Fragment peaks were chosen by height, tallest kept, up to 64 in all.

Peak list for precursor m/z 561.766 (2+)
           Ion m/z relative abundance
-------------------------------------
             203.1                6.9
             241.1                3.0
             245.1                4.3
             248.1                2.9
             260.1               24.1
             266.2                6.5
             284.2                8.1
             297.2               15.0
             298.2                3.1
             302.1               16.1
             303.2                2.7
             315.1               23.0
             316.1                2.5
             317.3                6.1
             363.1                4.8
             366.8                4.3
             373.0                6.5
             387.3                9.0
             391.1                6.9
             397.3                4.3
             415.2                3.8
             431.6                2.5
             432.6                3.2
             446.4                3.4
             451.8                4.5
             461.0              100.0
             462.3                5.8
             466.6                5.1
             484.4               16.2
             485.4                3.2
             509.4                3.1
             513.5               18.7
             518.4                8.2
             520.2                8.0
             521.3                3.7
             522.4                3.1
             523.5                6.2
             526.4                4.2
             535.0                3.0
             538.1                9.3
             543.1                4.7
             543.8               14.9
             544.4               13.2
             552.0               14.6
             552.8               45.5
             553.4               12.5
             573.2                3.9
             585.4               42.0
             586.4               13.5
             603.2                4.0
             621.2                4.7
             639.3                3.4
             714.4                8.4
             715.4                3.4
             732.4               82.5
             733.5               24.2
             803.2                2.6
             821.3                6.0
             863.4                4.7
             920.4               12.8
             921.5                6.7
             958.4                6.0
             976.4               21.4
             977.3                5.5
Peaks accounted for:
| m/z | ion |
|---|---|
| 203.1 | b2 |
| 260.1 | b3 |
| 266.2 | y2-H2O |
| 284.2 | y2 |
| 363.1 | a4 |
| 366.8 | y6++ |
| 391.1 | b4 |
| 397.3 | y3 |
| 461.0 | y8++ |
| 484.4 | y4 |
| 485.4 | y4 iso1 |
| 518.4 | y9++ |
| 520.2 | b5-H2O |
| 521.3 | b5-H2O iso1 |
| 538.1 | b5 |
| 552.8 | precursor-H2O++ |
| 585.4 | y5 |
| 586.4 | y5 iso1 |
| 621.2 | b6-H2O |
| 639.3 | b6 |
| 714.4 | y6-H2O |
| 732.4 | y6 |
| 733.5 | y6 iso1 |
| 821.3 | b8-H2O |
| 863.4 | y7 |
| 920.4 | y8 |
| 921.5 | y8 iso1 |
| 958.4 | b9-H2O |
| 976.4 | b9 |
| 977.3 | b9 iso1 |
First choice: SDGMFTSIHK (confidence 99%)
Formula: C48H75N13O16S
Matched intensity: 68%
Bond coverage: 9 of 9
Measured neutral mass: 1121.517 Da
Stretches of unproven order: none

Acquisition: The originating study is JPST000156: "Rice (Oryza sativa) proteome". Organism: Oryza sativa. Sample details: material: undifferentiated cultured cells; extract: tryptic digest. Digestion of the proteins employed trypsin. The instrument used was LTQ Orbitrap. The fragment scans are low resolution (about ±0.5 m/z).